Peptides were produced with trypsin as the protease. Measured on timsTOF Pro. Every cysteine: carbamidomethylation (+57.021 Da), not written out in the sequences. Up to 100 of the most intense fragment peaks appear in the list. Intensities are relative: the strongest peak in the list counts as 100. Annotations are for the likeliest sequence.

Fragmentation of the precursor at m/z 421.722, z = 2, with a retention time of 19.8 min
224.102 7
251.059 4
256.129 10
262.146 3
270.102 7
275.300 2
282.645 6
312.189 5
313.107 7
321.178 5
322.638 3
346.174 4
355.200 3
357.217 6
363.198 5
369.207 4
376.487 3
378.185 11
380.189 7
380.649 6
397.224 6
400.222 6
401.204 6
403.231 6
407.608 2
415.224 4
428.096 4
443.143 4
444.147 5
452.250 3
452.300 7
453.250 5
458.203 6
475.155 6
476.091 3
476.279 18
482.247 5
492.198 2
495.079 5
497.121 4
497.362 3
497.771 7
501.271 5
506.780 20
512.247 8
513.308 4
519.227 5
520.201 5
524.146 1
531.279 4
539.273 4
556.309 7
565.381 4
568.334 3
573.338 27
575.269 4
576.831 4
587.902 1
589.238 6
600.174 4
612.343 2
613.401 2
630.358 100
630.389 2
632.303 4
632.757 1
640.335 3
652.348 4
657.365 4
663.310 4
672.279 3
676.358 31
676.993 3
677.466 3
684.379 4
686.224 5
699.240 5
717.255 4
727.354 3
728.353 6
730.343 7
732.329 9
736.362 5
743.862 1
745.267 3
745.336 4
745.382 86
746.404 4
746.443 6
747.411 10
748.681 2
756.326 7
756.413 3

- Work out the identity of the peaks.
  y2	262.15
y3	363.20
y4	476.28
y5	573.34
y6	630.36
y7	745.38
y3-NH3	346.17
y5-NH3	556.31
y6-H2O	612.34
y7-NH3	728.35
internal-PLT	312.19

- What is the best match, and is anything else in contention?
  1) PDGPLTSR: 99%

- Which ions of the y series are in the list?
  y2, y3, y4, y5, y6 and y7.

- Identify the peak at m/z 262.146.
  The signal at m/z 262.146 is annotated y2: the last 2 residues (SR), charge 1+.